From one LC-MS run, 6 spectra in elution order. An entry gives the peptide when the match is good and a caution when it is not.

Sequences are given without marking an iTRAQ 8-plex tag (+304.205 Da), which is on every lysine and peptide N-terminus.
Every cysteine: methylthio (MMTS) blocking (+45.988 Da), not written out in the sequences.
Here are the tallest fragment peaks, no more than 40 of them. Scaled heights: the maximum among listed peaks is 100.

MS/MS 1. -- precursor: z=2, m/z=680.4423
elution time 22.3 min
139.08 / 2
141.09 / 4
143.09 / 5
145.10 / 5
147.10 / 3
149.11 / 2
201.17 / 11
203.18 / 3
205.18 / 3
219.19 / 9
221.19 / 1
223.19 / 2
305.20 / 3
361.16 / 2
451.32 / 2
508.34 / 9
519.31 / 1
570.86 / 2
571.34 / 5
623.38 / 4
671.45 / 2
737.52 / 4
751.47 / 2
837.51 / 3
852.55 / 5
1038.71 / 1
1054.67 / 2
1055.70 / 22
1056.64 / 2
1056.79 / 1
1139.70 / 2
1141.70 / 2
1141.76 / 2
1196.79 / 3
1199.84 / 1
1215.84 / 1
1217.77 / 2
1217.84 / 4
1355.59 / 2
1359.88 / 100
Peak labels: nothing assigned
Interpretation: unassigned

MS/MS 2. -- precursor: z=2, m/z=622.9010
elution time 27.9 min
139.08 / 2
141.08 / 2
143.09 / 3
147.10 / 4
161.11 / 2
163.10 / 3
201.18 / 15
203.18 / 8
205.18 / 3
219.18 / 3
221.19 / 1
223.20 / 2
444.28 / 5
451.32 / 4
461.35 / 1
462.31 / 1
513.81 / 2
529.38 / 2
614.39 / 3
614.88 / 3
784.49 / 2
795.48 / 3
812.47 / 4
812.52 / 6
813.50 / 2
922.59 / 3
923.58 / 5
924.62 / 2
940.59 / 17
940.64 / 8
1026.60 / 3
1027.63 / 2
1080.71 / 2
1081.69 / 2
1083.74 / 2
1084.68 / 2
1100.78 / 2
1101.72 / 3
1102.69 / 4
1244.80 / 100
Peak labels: nothing assigned
Interpretation: unassigned

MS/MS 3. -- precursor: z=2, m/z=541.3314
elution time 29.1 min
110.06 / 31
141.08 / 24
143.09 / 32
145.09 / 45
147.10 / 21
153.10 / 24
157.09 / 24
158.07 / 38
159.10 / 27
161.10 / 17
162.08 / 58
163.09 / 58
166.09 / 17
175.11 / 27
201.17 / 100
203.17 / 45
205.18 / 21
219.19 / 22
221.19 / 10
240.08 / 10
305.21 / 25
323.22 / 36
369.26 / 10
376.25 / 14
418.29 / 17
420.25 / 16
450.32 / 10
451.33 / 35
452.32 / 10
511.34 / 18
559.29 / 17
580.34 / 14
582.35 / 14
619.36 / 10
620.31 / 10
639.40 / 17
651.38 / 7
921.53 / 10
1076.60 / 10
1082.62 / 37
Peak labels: nothing assigned
Interpretation: not identified

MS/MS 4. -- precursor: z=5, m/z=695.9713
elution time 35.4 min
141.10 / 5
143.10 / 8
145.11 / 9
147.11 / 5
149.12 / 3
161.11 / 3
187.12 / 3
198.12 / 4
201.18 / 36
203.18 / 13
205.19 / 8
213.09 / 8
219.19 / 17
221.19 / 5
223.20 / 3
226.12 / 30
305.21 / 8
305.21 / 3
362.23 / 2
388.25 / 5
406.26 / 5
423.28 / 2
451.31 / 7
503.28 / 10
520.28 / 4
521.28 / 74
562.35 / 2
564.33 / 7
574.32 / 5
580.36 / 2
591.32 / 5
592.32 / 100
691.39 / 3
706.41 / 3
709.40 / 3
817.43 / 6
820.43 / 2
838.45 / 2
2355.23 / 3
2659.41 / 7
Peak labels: y1 at 451.31; y2 at 580.36; y3 at 709.40; y4 at 838.45; y14 at 2659.41; b1 at 406.26; b2 at 521.28; b3 at 592.32; b5 at 817.43; y2-H2O at 562.35; y3-H2O at 691.39; y4-H2O at 820.43; b2-H2O at 503.28; b3-H2O at 574.32; a3 at 564.33; int(PQ-CO) at 198.12; int(PQ) at 226.12; tag ion at 305.21
Interpretation: TDAPQPDVKEEEEEKEEEK
Conf.: highly likely
Modifications: only the fixed ones
Theoretical neutral mass: 3474.8288 Da
Intensity explained: 63%
Cleavages seen: 8 of 18
Protein: Calnexin (CANX, P27824)

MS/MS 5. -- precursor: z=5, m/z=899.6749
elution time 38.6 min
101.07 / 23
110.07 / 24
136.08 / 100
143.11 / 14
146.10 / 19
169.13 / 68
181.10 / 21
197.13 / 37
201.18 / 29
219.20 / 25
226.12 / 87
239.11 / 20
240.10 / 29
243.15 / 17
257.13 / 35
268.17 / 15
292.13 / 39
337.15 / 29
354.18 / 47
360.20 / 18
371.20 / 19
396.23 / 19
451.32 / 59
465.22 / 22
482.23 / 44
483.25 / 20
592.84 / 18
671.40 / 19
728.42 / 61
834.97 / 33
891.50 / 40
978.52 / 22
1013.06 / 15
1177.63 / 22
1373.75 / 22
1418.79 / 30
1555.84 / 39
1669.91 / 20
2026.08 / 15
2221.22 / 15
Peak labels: y1 at 451.32; y3 at 671.40; y4 at 728.42; y5 at 891.50; y6 at 978.52; y8 at 1177.63; y10 at 1373.75; b7^2 at 592.84; b9 at 1418.79; b10 at 1555.84; b11^2 at 834.97; b15^2 at 1013.06; b17 at 2221.22; int(PV-CO) at 169.13; int(PV) at 197.13; int(QP) at 226.12; int(QQ) at 257.13; int(APV) at 268.17; int(YQ) at 292.13; int(QQP) at 354.18; int(PVY) at 360.20; int(QPVA) at 396.23; int(QQQP) at 482.23; Q immonium at 101.07; H immonium at 110.07; Y immonium at 136.08
Interpretation: RPLEQQQPHHIPTSAPVYQQPQQQPVAQSYGGYK
Conf.: highly likely
Modifications: only the fixed ones
Theoretical neutral mass: 4493.3454 Da
Intensity explained: 76%
Cleavages seen: 13 of 33
Protein: LIM and SH3 domain protein 1 (LASP1, Q14847)

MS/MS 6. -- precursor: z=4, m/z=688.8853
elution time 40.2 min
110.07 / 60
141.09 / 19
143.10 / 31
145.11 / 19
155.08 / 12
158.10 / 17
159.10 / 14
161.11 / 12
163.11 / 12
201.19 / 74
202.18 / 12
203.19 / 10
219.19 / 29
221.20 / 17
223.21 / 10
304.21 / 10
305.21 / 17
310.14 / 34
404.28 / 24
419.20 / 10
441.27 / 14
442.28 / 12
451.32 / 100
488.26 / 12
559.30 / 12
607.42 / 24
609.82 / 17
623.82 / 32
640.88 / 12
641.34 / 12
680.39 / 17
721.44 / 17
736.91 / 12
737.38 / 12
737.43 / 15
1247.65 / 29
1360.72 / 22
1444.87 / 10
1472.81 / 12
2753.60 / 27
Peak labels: y1 at 451.32; y3^2 at 304.21; y4 at 721.44; b1 at 404.28; b7^2 at 559.30; b8^2 at 623.82; b10 at 1472.81; b10^2 at 736.91; H immonium at 110.07; tag ion at 305.21
Interpretation: VANREENEILPPDHLNGVK
Conf.: highly likely
Modifications: only the fixed ones
Theoretical neutral mass: 2751.5129 Da
Intensity explained: 34%
Cleavages seen: 7 of 18
Protein: 45 kDa calcium-binding protein (SDF4, Q9BRK5)

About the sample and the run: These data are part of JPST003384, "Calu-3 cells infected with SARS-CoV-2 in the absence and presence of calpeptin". Taxonomy: Homo sapiens. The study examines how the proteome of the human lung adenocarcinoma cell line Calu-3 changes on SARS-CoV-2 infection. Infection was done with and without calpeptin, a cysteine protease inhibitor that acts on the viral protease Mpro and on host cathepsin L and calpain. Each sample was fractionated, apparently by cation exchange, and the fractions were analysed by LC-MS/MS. Experimental condition: strain: Calu-3; material: cells. Digestion: trypsin. The mass spectrometer was TripleTOF 5600.